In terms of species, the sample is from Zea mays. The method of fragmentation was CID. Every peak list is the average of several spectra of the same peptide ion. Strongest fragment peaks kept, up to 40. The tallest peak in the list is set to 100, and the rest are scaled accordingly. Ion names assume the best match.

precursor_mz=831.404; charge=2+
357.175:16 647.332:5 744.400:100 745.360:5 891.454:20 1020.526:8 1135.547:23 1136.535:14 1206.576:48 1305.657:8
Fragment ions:
744.400,y7
1206.576,y11
1135.547,y10
891.454,y8
357.175,b4
1136.535,y10 iso1
1020.526,y9
1305.657,y12
647.332,y6
Possible peptides:
1. VAGEVADEFPGNESIK (prob. 90%)
Mods: none
Formula: C72H112N18O27
Monoisotopic mass: 1660.7944 Da
Explained intensity: 98%
Bonds covered: 7 of 15
Residues the ladder does not order: V1-E4, G11-K16